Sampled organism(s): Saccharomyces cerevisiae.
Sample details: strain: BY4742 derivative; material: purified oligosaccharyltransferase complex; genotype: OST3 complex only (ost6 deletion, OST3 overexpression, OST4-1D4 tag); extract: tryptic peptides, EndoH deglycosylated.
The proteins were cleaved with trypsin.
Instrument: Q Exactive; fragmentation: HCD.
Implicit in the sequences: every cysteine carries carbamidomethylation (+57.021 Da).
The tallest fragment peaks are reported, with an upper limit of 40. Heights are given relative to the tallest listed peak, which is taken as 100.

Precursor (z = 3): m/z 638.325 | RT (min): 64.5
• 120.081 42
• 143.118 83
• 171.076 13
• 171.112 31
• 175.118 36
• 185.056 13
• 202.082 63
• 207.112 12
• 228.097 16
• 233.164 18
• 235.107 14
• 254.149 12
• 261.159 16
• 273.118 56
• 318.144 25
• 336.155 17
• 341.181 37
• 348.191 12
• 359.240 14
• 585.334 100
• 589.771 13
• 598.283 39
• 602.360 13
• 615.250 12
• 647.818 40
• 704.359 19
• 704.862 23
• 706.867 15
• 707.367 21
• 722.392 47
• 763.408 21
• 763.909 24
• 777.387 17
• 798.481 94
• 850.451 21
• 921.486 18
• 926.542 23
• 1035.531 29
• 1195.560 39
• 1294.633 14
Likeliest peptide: GITSFLVCNAQHPEALR
How sure: 0.90
Other candidates: none in contention
Modifications: only the fixed ones | Molecular formula: C83H133N25O25S | Monoisotopic mass: 1911.9625 Da | Source protein: S-adenosyl-L-methionine-dependent tRNA 4-demethylwyosine synthase (TYW1, Q08960) | Protein's organism: Saccharomyces cerevisiae | Stretches of unproven order: G1-I2, T3-F5, P13-E14, A15-L16
Peak labels: Imm-F at 120.081, a2 at 143.118, b2 at 171.112, y1 at 175.118, int. SF-28 at 207.112, int. FL-28 at 233.164, int. SF at 235.107, b3-18 at 254.149, int. FL at 261.159, int. TSF-18 at 318.144, int. TSF at 336.155, b4-18 at 341.181, int. SFL at 348.191, y3 at 359.240, y5 at 585.334, y10-17(2+) at 589.771, y10(2+) at 598.283, y11(2+) at 647.818, y12(2+) at 704.359, y12(2+) 13C at 704.862, y6 at 722.392, y7 at 850.451, y8 at 921.486, y9 at 1035.531, y10 at 1195.560, y11 at 1294.633